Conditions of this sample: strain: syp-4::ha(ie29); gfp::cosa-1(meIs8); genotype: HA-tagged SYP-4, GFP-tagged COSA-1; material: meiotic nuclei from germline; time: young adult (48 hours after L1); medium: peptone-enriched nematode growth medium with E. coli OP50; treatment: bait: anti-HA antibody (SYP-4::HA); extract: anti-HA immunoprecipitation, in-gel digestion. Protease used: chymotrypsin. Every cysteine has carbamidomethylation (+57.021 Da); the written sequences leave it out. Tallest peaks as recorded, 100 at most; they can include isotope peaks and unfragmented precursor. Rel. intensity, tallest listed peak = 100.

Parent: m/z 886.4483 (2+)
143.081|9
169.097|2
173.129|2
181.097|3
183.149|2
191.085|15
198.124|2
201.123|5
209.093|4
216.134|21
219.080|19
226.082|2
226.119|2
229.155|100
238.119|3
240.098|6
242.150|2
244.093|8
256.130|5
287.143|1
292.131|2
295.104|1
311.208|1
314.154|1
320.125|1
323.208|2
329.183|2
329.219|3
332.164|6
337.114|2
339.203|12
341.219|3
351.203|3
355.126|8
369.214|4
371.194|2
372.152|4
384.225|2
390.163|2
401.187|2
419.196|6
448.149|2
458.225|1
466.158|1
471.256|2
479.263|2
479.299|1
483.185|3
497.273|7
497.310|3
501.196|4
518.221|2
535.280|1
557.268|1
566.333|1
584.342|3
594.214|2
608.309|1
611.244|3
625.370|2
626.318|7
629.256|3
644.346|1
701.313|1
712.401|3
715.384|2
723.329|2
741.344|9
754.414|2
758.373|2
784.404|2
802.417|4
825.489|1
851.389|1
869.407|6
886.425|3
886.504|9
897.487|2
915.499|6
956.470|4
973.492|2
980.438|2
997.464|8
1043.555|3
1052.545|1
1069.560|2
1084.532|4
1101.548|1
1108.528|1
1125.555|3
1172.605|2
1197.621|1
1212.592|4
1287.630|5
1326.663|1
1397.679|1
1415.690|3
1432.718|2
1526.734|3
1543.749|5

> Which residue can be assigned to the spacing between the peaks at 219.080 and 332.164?
Gap 113.084: leucine or isoleucine (L/I), residue mass 113.084.

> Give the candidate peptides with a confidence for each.
SMISKPASIQEDQQPL
P(correct): 99%
Lower-ranked matches: n/a

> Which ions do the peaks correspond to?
[(229.155, "y2+"), (216.134, "int SK"), (219.080, "b2+"), (191.085, "a2+"), (339.203, "y3-H2O+"), (244.093, "int DQ"), (626.318, "int PASIQE"), (497.273, "int PASIQ"), (332.164, "b3+"), (419.196, "b4+"), (915.499, "b9+"), (1287.630, "b12+"), (256.130, "int PAS"), (1543.749, "b14+"), (201.123, "int IS"), (369.214, "int PASI"), (802.417, "b8+"), (372.152, "int DQQ"), (501.196, "int QEDQ"), (329.219, "int ISK"), (1415.690, "b13+"), (238.119, "int PAS-H2O"), (1526.734, "b14-NH3+"), (1043.555, "b10+"), (242.150, "int IQ"), (169.097, "int PA"), (715.384, "b7+"), (784.404, "b8-H2O+"), (329.183, "int SIQ"), (198.124, "int QP-CO"), (173.129, "int IS-CO"), (401.187, "b4-H2O+"), (384.225, "int SKPA"), (1172.605, "b11+"), (897.487, "b9-H2O+"), (226.119, "int QP"), (371.194, "int IQE"), (644.346, "b6+"), (458.225, "int SIQE"), (311.208, "int ISK-H2O"), (314.154, "b3-H2O+"), (1397.679, "b13-H2O+")]

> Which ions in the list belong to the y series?
y2.